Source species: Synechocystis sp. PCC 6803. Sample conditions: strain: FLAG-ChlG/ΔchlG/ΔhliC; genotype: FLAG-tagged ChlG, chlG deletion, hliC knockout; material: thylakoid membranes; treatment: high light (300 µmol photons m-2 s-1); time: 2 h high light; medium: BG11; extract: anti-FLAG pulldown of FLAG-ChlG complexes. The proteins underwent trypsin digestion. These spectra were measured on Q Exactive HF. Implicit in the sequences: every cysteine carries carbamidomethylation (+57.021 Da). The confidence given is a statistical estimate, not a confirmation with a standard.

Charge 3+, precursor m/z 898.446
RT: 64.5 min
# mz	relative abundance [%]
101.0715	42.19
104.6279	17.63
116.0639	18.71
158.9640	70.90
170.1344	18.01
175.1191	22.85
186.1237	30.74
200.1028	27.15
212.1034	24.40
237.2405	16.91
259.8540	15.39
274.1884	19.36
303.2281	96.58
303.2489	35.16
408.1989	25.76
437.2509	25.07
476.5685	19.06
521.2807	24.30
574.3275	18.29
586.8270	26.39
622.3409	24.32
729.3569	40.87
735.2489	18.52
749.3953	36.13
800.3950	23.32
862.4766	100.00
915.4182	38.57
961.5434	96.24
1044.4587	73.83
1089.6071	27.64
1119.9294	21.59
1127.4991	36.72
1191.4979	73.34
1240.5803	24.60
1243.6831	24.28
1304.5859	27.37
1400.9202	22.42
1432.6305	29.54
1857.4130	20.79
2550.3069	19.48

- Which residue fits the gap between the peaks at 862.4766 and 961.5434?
  Measured gap 99.0668 versus residue mass 99.0684: a match to valine (V).

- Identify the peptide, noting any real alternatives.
  NGVHIIDLVQTAQLM(ox)EDAYEYVR (firm)

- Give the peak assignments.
  b8+ at 862.4766, b9+ at 961.5434, y8+ at 1044.4587, y9+ at 1191.4979, imm. Q at 101.0715, y5+ at 729.3569, y7+ at 915.4182, y9-CH4SO+ at 1127.4991, b7+ at 749.3953, y11+ at 1432.6305, b10+ at 1089.6071, y10+ at 1304.5859, AQ internal at 200.1028, b11-H2O++ at 586.8270, b4+ at 408.1989, y3+ at 437.2509, y10-CH4SO+ at 1240.5803, b12-H2O++ at 622.3409, b5+ at 521.2807, b12-H2O+ at 1243.6831, y6+ at 800.3950, y1+ at 175.1191, y2+ at 274.1884

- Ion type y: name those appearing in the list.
  y1, y2, y3, y5, y6, y7, y8, y9, y10 and y11.